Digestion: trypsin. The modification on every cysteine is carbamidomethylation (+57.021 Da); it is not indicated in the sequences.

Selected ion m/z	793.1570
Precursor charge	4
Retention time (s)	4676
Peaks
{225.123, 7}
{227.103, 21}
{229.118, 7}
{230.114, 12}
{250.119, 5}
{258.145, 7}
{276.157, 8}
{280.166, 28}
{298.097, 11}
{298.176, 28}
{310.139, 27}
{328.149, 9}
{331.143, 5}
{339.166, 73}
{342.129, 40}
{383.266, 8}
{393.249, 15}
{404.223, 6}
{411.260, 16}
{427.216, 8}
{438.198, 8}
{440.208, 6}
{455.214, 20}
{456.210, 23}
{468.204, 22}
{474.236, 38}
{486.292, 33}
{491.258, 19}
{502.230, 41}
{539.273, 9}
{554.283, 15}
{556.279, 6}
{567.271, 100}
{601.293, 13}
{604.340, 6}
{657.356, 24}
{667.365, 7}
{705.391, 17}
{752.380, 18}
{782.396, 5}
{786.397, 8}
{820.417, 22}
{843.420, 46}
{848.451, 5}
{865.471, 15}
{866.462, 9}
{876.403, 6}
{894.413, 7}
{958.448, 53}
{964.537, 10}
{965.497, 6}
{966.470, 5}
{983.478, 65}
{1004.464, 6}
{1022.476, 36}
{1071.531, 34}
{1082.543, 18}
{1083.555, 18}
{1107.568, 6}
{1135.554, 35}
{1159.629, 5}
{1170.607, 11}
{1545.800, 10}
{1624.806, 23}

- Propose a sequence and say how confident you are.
  1) HCGIVPETQLPVTLPEDIVIDGEGNPLEK	almost certain, 99%

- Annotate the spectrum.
  y2 = 276.157, y4 = 486.292, y6 = 657.356, y7 = 786.397, y8 = 843.420, y9 = 958.448, y10 = 1071.531, y11 = 1170.607, y15 = 1624.806, b2 = 298.097, b4 = 468.204, b5 = 567.271, b8 = 894.413, b9 = 1022.476, b10 = 1135.554, b14 = 1545.800, y2-H2O = 258.145, b8-H2O = 876.403, b9-H2O = 1004.464, a4 = 440.208, a5 = 539.273, a10 = 1107.568, int(PVT-H2O) = 280.166, int(PVT) = 298.176, int(PET-H2O) = 310.139, int(PET) = 328.149, int(CGI) = 331.143, int(PED) = 342.129, int(LPVT) = 411.260, int(VPET) = 427.216, int(LPED) = 455.214, int(PETQ) = 456.210, int(PEDIV) = 554.283, int(PEDIVI) = 667.365